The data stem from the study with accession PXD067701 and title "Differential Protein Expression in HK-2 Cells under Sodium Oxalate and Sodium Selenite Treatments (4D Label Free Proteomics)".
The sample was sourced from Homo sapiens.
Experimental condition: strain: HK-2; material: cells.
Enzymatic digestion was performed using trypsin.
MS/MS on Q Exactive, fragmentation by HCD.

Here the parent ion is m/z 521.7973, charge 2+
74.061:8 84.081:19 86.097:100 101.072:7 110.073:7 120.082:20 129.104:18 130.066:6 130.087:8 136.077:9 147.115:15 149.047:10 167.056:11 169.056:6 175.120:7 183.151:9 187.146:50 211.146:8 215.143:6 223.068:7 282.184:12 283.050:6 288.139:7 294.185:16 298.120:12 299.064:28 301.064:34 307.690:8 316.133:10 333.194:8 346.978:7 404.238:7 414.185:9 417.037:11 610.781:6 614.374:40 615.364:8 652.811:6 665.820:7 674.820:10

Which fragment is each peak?
y1 +K 147.12; y2 +W 333.19; y3 +A 404.24; y5 +PL 614.37; y5 2+ 307.69; b2 +EW 316.13; y1-H2O 129.10; y1-NH3 130.09; b2-H2O 298.12; a2 288.14; internal-PLA 282.18; Imm-K-NH3 84.08; Imm-L/I 86.10

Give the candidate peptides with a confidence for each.
EWIPLAWK (prob. 95%)

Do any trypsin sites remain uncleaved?
Count: 0.